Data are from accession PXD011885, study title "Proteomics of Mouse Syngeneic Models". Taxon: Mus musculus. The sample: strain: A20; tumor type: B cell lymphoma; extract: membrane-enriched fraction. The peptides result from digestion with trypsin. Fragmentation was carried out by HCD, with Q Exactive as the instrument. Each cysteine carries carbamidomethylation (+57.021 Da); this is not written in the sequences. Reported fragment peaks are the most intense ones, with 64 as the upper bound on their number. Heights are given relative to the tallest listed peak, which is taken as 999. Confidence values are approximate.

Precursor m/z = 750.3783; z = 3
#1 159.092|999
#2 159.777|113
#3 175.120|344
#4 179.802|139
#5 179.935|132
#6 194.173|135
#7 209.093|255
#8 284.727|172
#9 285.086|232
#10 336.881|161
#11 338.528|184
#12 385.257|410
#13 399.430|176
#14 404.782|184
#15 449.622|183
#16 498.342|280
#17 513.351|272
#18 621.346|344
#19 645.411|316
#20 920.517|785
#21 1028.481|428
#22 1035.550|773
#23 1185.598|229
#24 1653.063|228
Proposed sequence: QPPPCYLTAWDSSTFLPLR
Estimated confidence: 90%
Also possible: none close
Mods: only the fixed ones
Chemical formula: C104H153N25O29S
Monoisotopic mass: 2248.0987 Da
Precursor mass error: +6.4 ppm
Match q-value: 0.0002
Source protein: Guanine nucleotide-exchange factor SEC12 (Preb, Q9WUQ2)
Taxon: Mus musculus
Measured neutral mass: 2248.113 Da
Interpreted peaks: 159.092 imm(W), 920.517 y8, 1035.550 y9, 385.257 y3, 175.120 y1, 645.411 y5, 498.342 y4, 209.093 b2-NH3